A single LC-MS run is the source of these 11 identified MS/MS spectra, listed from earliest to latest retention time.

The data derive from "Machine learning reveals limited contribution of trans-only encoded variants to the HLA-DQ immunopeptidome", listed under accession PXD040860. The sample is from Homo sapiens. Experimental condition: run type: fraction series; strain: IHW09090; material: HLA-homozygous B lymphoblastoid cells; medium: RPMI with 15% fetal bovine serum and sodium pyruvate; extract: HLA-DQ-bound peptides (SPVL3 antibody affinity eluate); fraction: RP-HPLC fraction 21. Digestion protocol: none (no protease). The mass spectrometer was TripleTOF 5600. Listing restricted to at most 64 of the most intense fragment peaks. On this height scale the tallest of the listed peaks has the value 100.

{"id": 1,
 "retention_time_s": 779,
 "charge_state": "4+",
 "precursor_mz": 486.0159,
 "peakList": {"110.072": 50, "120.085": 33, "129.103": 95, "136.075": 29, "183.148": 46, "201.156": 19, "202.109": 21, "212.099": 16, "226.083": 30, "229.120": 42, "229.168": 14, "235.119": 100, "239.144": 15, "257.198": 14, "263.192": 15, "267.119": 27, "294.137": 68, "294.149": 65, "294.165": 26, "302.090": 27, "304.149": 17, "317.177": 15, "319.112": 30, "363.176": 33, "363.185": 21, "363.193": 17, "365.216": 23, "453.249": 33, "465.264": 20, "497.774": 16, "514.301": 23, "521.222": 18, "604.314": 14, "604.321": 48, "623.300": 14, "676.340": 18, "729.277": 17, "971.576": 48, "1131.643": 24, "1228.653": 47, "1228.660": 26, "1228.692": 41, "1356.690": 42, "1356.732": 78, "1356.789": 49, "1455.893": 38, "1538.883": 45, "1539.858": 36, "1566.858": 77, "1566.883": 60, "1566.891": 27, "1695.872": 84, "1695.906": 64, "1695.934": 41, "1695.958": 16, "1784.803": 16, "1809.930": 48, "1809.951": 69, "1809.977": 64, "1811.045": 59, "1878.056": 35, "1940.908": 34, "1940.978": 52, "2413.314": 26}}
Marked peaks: 257.198 = b2 +KK | 129.103 = b2(2+) | 497.774 = b7(2+) | 1228.660 = b9 +PH | 1356.732 = b10 +Q | 1566.858 = b12 +PI | 1695.906 = b13 +E | 1809.951 = b14 +N | 229.120 = y2-NH3 | 363.176 = int(PHQ) | 110.072 = imm. H | 136.075 = imm. Y
Candidate sequences: {"KKKYPYWPHQPIENL": "98%"}

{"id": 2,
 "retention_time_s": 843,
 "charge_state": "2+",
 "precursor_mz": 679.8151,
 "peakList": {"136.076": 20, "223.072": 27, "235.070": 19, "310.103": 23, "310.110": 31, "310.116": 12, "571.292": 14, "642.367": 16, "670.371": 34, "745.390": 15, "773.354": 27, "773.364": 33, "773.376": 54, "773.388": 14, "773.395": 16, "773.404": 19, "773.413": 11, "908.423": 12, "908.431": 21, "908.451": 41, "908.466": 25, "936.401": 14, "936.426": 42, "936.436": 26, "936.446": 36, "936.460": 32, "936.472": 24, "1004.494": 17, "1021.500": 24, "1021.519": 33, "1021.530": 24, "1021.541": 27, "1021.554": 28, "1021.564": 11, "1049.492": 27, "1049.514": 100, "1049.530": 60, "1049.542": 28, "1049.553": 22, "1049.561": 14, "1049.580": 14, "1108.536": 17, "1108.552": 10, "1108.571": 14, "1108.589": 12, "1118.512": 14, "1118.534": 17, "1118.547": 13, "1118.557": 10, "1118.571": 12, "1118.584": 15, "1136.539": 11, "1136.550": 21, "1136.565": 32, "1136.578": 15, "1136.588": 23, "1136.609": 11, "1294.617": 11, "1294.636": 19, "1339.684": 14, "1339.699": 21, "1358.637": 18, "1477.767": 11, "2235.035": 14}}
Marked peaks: 223.072 = y2 +M[+15.9949]G | 310.110 = y3 +S | 571.292 = b7 | 670.371 = b8 +V | 773.376 = b9 +C | 936.436 = b10 +Y | 1049.514 = b11 +L | 1136.550 = b12 +S | 1118.547 = b12-H2O | 642.367 = a8 | 1021.519 = a11 | 1108.552 = a12 | 136.076 = imm. Y
Candidate sequences: {"RGGSVGGVCYLSM[+15.9949]G": "90%"}

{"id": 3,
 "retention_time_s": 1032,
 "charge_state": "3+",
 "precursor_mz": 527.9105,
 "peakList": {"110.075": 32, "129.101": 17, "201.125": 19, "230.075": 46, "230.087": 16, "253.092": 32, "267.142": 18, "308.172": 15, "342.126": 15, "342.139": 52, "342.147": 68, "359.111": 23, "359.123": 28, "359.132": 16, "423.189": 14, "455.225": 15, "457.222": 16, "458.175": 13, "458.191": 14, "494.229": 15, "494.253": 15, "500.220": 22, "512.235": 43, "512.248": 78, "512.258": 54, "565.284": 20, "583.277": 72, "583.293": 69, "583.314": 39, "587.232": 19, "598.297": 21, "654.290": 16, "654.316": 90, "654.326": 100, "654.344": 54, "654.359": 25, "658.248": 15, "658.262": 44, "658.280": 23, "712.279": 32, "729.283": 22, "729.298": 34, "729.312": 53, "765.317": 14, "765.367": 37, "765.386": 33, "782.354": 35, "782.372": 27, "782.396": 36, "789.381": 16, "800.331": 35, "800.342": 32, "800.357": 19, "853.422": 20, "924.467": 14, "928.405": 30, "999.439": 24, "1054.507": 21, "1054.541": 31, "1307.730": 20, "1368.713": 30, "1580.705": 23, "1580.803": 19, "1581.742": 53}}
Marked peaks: 342.139 = y3 +HDA | 455.225 = y4 +I | 512.248 = y5 +G | 583.277 = y6 +A | 654.316 = y7 +A | 782.372 = y8 +Q | 853.422 = y9 +A | 924.467 = y10 +A | 230.075 = b2 +ND | 359.123 = b3 +E | 458.191 = b4 +V | 587.232 = b5 +E | 658.262 = b6 +A | 729.298 = b7 +A | 800.342 = b8 +A | 928.405 = b9 +Q | 999.439 = b10 +A | 494.229 = y5-H2O | 565.284 = y6-H2O | 765.367 = y8-NH3 | 712.279 = b7-NH3 | 308.172 = int(GIH)
Candidate sequences: {"NDEVEAAAQAAGIHDA": "99%"}

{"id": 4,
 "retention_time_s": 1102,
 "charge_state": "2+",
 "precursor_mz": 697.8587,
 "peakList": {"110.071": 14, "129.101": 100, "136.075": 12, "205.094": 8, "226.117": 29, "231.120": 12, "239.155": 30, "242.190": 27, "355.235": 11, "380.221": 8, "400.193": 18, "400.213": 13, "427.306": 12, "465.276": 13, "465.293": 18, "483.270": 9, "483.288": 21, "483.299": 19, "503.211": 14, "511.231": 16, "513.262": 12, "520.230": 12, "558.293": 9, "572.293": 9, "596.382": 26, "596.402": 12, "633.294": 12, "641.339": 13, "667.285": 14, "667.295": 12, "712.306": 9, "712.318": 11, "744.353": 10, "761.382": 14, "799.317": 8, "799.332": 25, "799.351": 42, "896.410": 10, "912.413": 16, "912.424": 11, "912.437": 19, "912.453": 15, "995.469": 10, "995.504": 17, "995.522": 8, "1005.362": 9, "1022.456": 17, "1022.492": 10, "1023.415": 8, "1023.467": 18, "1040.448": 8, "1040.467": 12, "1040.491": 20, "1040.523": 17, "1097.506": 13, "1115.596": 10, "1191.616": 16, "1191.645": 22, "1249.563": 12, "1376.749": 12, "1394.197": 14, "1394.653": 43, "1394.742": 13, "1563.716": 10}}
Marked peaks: 511.231 = y5 | 712.306 = y7 +SN | 799.332 = y8 +S | 912.424 = y9 +I | 1040.491 = y10 +Q | 641.339 = y12(2+) +LK | 355.235 = b3 +[+42.0106]-ALK | 483.288 = b4 +Q | 596.382 = b5 +I | 1115.596 = b10 | 558.293 = b10(2+) | 1022.456 = y10-H2O | 1023.467 = y10-NH3 | 465.276 = b4-H2O
Candidate sequences: {"[+42.0106]-ALKQISSNKCFGG": "99%"}

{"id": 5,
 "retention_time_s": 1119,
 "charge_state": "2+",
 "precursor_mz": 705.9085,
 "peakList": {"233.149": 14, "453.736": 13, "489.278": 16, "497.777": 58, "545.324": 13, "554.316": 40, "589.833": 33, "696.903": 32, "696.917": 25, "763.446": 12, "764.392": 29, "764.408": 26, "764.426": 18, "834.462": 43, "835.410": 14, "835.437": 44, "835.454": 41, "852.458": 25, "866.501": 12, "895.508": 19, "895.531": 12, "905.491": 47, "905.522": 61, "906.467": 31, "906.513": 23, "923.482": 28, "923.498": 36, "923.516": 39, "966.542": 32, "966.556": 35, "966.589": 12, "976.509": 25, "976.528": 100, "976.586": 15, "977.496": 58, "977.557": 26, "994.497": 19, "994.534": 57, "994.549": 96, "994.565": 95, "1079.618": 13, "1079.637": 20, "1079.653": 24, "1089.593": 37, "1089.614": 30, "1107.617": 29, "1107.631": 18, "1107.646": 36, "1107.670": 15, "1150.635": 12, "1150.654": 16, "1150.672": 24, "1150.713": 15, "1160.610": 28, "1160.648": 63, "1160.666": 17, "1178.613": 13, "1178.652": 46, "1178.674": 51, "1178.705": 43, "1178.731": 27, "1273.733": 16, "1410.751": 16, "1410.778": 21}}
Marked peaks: 233.149 = y2 +LT | 852.458 = b9 | 923.498 = b10 +A | 994.549 = b11 +A | 497.777 = b11(2+) | 1107.631 = b12 +L | 554.316 = b12(2+) | 1178.674 = b13 +A | 589.833 = b13(2+) | 764.408 = b8-NH3 | 834.462 = b9-H2O | 835.437 = b9-NH3 | 905.491 = b10-H2O | 906.467 = b10-NH3 | 453.736 = b10-NH3(2+) | 976.528 = b11-H2O | 1089.614 = b12-H2O | 1160.648 = b13-H2O | 1273.733 = b14-H2O | 895.508 = a10 | 966.542 = a11 | 1079.637 = a12 | 1150.672 = a13 | 696.903 = precursor-H2O(2+)
Candidate sequences: {"QPLRSAAGAAALALT": "90%"}

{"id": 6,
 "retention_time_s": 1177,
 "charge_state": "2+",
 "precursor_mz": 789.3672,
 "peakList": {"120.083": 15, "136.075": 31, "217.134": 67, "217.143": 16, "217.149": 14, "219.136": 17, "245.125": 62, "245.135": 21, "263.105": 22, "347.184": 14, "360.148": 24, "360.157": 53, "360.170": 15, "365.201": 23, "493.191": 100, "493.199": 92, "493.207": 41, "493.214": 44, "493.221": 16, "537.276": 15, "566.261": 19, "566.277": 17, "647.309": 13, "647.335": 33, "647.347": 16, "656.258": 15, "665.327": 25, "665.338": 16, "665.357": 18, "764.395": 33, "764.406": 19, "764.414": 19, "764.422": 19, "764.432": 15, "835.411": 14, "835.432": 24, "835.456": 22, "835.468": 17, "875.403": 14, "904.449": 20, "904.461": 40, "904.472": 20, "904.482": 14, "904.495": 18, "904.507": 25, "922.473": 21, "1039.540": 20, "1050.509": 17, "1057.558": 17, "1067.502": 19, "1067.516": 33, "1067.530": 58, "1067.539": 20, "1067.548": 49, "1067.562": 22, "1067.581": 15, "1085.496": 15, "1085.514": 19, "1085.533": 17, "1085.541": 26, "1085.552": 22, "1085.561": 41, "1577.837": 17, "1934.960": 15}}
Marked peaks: 493.191 = y4 | 656.258 = y5 +Y | 566.261 = b6 | 665.338 = b7 +V | 764.406 = b8 +V | 835.432 = b9 +A | 922.473 = b10 +S | 1085.541 = b11 +Y | 347.184 = b3-H2O | 647.335 = b7-H2O | 904.461 = b10-H2O | 1067.530 = b11-H2O | 360.157 = int(PFD) | 120.083 = imm. F | 136.075 = imm. Y
Candidate sequences: {"NLHGGSVVASYPFDD": "90%"}

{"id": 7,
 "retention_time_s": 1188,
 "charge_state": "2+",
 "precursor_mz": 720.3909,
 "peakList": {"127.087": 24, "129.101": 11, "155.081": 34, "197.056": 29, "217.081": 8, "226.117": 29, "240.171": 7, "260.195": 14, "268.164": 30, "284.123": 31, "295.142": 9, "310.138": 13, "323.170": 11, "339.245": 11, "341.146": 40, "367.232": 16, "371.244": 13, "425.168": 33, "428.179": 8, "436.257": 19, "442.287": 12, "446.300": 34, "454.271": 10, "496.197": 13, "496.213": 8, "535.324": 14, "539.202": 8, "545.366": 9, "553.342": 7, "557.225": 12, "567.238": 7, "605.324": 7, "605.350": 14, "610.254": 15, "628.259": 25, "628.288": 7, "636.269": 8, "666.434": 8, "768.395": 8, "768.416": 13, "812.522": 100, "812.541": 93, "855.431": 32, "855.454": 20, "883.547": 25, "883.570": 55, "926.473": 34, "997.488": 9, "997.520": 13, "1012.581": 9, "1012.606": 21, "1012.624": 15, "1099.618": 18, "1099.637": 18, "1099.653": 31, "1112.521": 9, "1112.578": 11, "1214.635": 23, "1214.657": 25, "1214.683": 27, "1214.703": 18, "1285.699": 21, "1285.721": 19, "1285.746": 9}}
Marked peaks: 260.195 = y2 +IK | 446.300 = y4 +SV | 545.366 = y5 +V | 812.522 = y8 +PGL | 883.570 = y9 +A | 442.287 = y9(2+) | 1012.606 = y10 +E | 1099.637 = y11 +S | 1214.657 = y12 +D | 1285.699 = y13 +A | 155.081 = b2 +GP | 226.117 = b3 +A | 341.146 = b4 +D | 428.179 = b5 +S | 557.225 = b6 +E | 628.259 = b7 +A | 129.101 = y1-H2O | 539.202 = b6-H2O | 610.254 = b7-H2O | 127.087 = a2 | 268.164 = int(PGL) | 284.123 = int(PAD) | 367.232 = int(PGLV)
Candidate sequences: {"GPADSEAPGLVSVIK": "99%"}

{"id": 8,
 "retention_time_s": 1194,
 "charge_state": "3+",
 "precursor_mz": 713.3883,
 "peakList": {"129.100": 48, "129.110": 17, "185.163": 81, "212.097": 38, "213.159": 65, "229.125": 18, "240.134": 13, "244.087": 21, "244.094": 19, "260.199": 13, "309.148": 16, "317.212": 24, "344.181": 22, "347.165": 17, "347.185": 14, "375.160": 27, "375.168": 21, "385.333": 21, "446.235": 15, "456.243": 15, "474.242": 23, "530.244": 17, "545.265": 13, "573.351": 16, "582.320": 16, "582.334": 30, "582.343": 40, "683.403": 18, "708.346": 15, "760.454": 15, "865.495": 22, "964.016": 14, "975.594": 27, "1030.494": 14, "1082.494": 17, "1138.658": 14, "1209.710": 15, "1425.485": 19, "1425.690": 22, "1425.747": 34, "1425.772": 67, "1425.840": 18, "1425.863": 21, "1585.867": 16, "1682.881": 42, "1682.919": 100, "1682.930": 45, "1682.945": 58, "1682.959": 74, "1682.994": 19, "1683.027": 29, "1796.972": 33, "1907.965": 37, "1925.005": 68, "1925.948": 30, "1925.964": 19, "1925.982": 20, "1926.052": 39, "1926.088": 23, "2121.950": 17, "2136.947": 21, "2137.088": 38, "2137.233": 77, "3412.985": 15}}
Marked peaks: 260.199 = y2 +KL | 317.212 = y3 +G | 760.454 = y8 | 975.594 = y10 +SK | 1138.658 = y11 +Y | 1585.867 = y16 | 1682.919 = y17 +P | 1796.972 = y18 +N | 1925.982 = y19 +E | 213.159 = b2 +LV | 456.243 = b4 +EN | 1907.965 = y19-H2O | 185.163 = a2 | 375.168 = int(PGGY)
Candidate sequences: {"LVENPGGYVAYSKAATVTGKL": "90%"}

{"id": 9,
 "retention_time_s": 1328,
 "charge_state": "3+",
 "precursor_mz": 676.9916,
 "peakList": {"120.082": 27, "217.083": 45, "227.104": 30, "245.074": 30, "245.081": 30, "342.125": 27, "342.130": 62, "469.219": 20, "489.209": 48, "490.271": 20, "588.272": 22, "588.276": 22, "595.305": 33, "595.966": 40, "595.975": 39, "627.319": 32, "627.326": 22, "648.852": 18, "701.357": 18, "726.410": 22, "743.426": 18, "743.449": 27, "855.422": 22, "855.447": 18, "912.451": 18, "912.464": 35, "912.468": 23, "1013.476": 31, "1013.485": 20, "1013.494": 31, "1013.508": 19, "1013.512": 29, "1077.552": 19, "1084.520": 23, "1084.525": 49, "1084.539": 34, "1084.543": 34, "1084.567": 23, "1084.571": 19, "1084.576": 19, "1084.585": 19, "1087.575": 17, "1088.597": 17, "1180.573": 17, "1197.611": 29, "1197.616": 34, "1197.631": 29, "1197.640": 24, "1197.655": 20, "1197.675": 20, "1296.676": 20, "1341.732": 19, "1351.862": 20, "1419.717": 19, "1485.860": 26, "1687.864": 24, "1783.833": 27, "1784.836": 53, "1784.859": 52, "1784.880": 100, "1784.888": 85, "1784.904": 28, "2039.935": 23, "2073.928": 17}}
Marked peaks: 490.271 = y4 | 627.319 = y5 +H | 855.422 = y7 +EV | 912.451 = y8 +G | 1013.508 = y9 +T | 1084.539 = y10 +A | 1197.616 = y11 +I | 1296.676 = y12 +V | 648.852 = y12(2+) | 1784.880 = y16 | 245.074 = b2 +DE | 342.130 = b3 +P | 1180.573 = y11-NH3 | 217.083 = a2 | 120.082 = imm. F
Candidate sequences: {"DEPEDFVIATGEVHSVRE": "99%"}

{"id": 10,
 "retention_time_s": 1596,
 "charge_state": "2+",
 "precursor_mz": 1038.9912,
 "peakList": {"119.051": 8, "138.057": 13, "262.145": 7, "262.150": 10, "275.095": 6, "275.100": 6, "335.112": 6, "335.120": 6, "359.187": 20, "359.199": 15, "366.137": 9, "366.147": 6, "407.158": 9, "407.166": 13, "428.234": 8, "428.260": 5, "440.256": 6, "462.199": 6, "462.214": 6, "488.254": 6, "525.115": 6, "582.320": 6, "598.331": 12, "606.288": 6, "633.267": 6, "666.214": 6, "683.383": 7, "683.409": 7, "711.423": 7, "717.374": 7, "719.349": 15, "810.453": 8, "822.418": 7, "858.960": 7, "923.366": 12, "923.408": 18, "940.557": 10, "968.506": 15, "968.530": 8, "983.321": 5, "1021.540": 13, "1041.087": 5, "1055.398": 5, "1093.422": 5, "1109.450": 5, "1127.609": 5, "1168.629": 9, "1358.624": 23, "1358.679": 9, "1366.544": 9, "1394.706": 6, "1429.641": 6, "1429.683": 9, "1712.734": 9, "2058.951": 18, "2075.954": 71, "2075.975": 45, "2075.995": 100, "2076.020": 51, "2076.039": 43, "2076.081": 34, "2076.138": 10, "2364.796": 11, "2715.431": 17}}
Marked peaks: 262.145 = y2 +DK | 359.187 = y3 +P | 462.199 = y4 +C | 719.349 = y7 +ASV | 1109.450 = y11 | 1366.544 = y13 +QE | 598.331 = b6 | 711.423 = b7 +I | 968.506 = b9 +QE | 1358.624 = b13 | 1429.683 = b14 +A
Candidate sequences: {"SPSRGLIQEMSGDASVCPDK": "90%"}

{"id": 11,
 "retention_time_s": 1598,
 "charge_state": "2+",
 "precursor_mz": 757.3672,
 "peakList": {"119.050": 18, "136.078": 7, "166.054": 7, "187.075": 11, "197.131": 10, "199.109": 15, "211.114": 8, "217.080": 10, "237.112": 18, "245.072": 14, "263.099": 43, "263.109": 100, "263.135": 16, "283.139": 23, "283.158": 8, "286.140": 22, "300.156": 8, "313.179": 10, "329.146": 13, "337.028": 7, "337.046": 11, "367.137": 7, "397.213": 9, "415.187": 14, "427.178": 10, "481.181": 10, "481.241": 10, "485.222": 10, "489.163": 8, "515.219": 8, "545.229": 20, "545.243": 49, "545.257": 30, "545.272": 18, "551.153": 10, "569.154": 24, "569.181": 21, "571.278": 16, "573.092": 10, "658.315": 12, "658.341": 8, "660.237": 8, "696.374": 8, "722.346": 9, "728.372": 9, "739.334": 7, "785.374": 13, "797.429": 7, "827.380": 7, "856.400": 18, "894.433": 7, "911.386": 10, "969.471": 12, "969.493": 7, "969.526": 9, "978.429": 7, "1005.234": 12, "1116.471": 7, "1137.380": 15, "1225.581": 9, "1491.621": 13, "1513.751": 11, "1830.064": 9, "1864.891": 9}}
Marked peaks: 166.054 = y1 +M[+15.9949] | 263.109 = y2 +P | 545.243 = y5 +PGQ | 658.315 = y6 +L | 245.072 = b2 +DE | 415.187 = b4 +IG | 785.374 = b8 | 856.400 = b9 +A | 969.493 = b10 +L | 199.109 = y2-CH4SO | 481.241 = y5-CH4SO | 217.080 = a2 | 283.139 = int(PGQ) | 286.140 = int(GLD) | 300.156 = int(EIG) | 329.146 = int(DAAA)
Candidate sequences: {"DEIGLDAAALPGQPM[+15.9949]": "99%"}